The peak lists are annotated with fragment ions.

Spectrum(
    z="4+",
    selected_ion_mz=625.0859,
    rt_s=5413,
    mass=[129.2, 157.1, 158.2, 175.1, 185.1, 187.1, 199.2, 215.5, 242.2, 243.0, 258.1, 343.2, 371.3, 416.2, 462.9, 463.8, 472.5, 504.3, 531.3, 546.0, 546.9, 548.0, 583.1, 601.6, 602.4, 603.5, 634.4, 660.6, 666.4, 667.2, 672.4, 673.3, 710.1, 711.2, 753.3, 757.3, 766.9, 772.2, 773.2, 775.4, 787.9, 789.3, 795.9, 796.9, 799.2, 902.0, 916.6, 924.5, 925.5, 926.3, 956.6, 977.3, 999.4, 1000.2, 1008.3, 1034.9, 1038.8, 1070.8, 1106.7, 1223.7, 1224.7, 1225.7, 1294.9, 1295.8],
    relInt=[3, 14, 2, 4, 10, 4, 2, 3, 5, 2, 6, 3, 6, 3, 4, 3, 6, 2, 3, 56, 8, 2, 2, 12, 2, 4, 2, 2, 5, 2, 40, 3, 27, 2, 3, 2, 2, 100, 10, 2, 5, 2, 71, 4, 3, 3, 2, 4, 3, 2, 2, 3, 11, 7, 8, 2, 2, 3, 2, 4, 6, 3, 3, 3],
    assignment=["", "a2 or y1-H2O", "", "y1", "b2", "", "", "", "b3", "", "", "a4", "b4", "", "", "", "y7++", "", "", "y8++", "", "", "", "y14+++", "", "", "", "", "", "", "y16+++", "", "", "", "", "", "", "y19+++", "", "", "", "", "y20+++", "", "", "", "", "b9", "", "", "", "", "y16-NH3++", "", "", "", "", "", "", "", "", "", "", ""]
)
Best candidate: IAGEIPDLDRVIDFPWTEVRR (prob. 0.99)
Elemental formula: C113H177N31O33 | Share of listed intensity explained: 65% | Bonds covered: 10 of 20 | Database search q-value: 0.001 | Residues the ladder does not order: P6-D7, L8-D9, R10-D13, P15-R20

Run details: The sample was obtained from Methylorubrum extorquens PA1. Digestion: trypsin. Note that the data were acquired on Orbitrap Fusion with HCD fragmentation. The fragment scans are low resolution (about ±0.5 m/z).